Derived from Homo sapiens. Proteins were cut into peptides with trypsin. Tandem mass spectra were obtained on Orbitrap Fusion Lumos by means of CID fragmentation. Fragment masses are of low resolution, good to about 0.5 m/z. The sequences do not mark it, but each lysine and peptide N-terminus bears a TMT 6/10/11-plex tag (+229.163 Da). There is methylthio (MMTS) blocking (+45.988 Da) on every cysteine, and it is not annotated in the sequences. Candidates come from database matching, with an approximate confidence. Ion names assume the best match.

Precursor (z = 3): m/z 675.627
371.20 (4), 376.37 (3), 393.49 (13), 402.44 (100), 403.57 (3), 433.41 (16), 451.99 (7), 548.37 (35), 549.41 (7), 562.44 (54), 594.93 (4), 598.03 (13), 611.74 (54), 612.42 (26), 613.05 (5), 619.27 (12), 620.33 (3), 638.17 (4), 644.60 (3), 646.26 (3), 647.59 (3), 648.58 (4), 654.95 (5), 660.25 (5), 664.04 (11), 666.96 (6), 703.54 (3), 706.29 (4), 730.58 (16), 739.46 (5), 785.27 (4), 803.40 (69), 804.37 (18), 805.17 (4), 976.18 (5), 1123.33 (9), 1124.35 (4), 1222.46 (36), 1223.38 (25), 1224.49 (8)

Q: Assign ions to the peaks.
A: {"y1 +K": 376.37, "y2 +G": 433.41, "y3 +D": 548.37, "y4 +A": 619.27, "y5 +S": 706.29, "y6 +P": 803.40, "y6++": 402.44, "y7++ +V": 451.99, "b6": 976.18, "b7 +F": 1123.33, "b7++": 562.44, "b8 +V": 1222.46, "b8++": 611.74, "b9++ +P": 660.25, "b11++ +SA": 739.46, "b11-H2O++": 730.58, "y3 iso1": 549.41, "y4 iso1": 620.33, "y6 iso1": 804.37, "b7 iso1": 1124.35, "b8 iso1": 1223.38}

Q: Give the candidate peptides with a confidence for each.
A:
  CECDM[+15.9949]GFVPSADGK | almost certain, 99%